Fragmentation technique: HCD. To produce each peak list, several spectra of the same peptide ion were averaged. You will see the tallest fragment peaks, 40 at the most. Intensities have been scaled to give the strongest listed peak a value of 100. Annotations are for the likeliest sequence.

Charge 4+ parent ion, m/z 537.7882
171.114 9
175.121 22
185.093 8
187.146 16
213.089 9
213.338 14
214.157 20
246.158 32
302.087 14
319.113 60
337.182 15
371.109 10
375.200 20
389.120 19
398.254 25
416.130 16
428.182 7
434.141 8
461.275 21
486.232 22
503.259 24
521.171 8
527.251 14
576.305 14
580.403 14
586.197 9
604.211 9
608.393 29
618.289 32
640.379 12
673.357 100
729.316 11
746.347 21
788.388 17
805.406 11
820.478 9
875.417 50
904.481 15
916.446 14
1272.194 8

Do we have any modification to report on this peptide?
Yes, the peptide has carbamidomethylation on the N-terminus.

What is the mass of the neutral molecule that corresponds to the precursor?
By the relation M = (m/z − 1.00728) × 4, M is 2147.124 Da.

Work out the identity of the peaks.
175.121,y1
214.157,a2
246.158,y2
375.200,y3
398.254,b3
486.232,y4-NH3
503.259,y4
580.403,a5
608.393,b5
618.289,y5
729.316,y6-NH3
746.347,y6
820.478,b7
916.446,y8

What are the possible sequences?
(+57.02)-ALRPLPDKFHGLQDQEAR 0.99

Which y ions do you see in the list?
y1, y2, y3, y4, y5, y6 and y8.

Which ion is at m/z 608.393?
m/z 608.393 = b5; the first 5 residues (ALRPL), charge 1+.

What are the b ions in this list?
b3, b5 and b7.

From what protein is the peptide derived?
Lysine--tRNA ligase (lysS, P0A8N3), residues 149 to 166.